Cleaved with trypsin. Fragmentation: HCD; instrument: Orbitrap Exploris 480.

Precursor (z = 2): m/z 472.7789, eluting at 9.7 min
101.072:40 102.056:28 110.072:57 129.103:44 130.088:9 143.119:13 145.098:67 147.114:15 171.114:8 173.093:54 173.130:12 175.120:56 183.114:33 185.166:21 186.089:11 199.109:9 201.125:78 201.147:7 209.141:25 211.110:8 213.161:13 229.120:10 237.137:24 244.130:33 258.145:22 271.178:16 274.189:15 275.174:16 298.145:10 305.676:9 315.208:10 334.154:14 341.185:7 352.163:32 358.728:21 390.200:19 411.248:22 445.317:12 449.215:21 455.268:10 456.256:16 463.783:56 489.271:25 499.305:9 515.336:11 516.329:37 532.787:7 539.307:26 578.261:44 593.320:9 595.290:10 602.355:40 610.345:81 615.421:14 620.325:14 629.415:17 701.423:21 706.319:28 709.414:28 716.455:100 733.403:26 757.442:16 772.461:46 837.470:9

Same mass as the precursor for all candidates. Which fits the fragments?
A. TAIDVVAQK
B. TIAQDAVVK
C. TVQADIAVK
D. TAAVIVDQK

D, which is TAAVIVDQK. How many b and y ions does each candidate match? 4 for A, 1 for B, 2 for C and 9 for D.

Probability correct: 99%
Fragment matches:
147.114 → y1
275.174 → y2
390.200 → y3
489.271 → y4
602.355 → y5
701.423 → y6
772.461 → y7
173.093 → b2
244.130 → b3
129.103 → y1-H2O
130.088 → y1-NH3
258.145 → y2-NH3
145.098 → a2
101.072 → imm(Q)
Another precursor seems to contribute: HVDPEQVAQHVR, charge 3, m/z 472.25; its peaks: y1 175.120, b2 237.137, y2 274.189, b3 352.163, y3 411.248, b4 449.215, y4 539.307, b5 578.261, y5 610.345, b6 706.319, y6 709.414, y7 837.470